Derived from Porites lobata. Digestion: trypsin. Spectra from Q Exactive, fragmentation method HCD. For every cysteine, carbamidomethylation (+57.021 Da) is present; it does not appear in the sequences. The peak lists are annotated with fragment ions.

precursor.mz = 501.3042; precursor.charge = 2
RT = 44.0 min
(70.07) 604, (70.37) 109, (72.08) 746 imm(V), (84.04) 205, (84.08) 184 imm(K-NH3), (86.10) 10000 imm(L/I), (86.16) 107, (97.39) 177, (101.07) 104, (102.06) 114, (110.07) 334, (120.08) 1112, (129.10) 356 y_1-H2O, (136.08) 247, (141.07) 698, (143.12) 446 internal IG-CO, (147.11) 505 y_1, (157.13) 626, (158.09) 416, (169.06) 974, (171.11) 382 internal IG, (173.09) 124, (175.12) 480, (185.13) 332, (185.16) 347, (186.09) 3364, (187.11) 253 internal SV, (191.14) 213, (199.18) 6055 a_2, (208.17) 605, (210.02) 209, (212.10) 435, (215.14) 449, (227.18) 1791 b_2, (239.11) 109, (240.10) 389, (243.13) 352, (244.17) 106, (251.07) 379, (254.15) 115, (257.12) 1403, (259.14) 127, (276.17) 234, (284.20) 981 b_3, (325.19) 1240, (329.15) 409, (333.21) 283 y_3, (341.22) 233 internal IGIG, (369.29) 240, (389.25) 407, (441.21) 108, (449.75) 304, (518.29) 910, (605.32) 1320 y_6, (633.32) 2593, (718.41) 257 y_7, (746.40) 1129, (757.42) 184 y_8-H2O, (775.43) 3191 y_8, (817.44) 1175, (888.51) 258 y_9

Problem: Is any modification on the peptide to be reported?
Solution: Modifications to report: none.

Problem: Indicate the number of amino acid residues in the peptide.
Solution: Length: 10 residues.

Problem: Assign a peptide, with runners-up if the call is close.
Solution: LIGIGTNSVK 99%